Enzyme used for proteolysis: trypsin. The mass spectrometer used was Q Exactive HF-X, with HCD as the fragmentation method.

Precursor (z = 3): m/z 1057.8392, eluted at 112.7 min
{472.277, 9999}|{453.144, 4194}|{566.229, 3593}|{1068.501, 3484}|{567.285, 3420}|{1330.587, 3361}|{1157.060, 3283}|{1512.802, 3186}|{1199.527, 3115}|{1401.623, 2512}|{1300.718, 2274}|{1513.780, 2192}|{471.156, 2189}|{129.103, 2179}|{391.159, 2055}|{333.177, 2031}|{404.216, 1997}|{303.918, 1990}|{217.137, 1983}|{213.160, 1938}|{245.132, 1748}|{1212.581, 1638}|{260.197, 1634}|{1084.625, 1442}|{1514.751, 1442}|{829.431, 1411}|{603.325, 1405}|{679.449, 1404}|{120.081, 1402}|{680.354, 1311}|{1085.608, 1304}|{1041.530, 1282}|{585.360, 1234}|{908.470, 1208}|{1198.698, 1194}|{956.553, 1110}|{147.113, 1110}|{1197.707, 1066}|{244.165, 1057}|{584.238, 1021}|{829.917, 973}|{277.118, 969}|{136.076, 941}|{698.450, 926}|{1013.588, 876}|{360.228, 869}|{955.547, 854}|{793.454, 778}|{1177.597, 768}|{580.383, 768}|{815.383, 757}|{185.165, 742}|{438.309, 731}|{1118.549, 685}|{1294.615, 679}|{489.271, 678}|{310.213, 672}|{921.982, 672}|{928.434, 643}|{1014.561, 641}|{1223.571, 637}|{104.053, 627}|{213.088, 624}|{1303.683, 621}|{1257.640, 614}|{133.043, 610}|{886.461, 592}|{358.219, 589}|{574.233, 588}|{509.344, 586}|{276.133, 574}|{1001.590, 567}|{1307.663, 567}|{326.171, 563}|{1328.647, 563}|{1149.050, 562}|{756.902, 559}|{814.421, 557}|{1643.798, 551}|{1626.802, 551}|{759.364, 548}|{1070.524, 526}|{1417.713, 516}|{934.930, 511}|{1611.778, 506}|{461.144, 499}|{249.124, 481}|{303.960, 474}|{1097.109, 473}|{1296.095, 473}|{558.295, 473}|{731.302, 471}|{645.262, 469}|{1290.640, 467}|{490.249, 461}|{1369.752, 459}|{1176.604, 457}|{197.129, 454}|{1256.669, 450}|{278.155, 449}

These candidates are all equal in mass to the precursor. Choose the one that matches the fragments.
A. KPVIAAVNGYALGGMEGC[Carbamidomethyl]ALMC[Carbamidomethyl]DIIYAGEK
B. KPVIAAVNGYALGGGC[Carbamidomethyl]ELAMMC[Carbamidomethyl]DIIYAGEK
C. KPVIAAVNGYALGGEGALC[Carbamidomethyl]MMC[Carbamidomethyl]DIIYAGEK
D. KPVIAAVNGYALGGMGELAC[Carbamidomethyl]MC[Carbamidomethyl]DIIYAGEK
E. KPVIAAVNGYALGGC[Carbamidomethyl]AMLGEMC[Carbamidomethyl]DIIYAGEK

Answer: B (KPVIAAVNGYALGGGC[Carbamidomethyl]ELAMMC[Carbamidomethyl]DIIYAGEK).

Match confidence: 90%
Peaks accounted for: 147.113 -> y1 | 333.177 -> y3 | 404.216 -> y4 | 567.285 -> y5 | 680.354 -> y6 | 793.454 -> y7 | 908.470 -> y8 | 1068.501 -> y9 | 1199.527 -> y10 | 1330.587 -> y11 | 1401.623 -> y12 | 438.309 -> b4 | 509.344 -> b5 | 580.383 -> b6 | 679.449 -> b7 | 1013.588 -> b10 | 1084.625 -> b11 | 1197.707 -> b12 | 829.431 -> b17^2 | 129.103 -> y1-18 | 1294.615 -> b25-17^2 | 310.213 -> internal PVI | 104.053 -> immonium M | 133.043 -> immonium C(cam) | 136.076 -> immonium Y